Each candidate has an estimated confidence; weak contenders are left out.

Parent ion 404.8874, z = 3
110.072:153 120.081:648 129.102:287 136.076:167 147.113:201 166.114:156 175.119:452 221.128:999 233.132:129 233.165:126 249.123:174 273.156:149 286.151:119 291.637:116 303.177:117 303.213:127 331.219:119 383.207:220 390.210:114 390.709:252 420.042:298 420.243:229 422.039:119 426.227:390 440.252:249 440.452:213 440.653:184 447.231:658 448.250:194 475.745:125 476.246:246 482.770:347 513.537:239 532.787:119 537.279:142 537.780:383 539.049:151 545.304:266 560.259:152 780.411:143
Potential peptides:
1) TFLAGHRPGEK, probability 90%
Mass error: -0.6 ppm; Intensity explained: 37%; Cleavages seen: 4 of 10; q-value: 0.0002; From protein: SGNH hydrolase-type esterase domain (A0A0F7SHU3); Position in protein: 430-440; Measured neutral mass: 1211.640 Da; Stretches of unproven order: T1-F2, G5-E10
Fragment ions: 110.072 = immonium H, 120.081 = immonium F, 129.102 = y1-H2O, 147.113 = y1, 221.128 = a2, 249.123 = b2, 390.709 = y7²⁺, 426.227 = y8²⁺, 482.770 = y9²⁺, 780.411 = y7

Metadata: Sample species: Phaffia rhodozyma. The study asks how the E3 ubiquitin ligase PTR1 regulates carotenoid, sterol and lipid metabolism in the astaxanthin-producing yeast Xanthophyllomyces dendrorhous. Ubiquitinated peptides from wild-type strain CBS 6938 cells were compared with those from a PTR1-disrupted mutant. Sample details: strain: CBS 6938; genotype: wild type; material: cells; time: 12 h culture; extract: K-ε-GG ubiquitin remnant peptide enrichment. Digestion was done with trypsin. For these measurements the instrument was Q Exactive HF-X and fragmentation was done by HCD.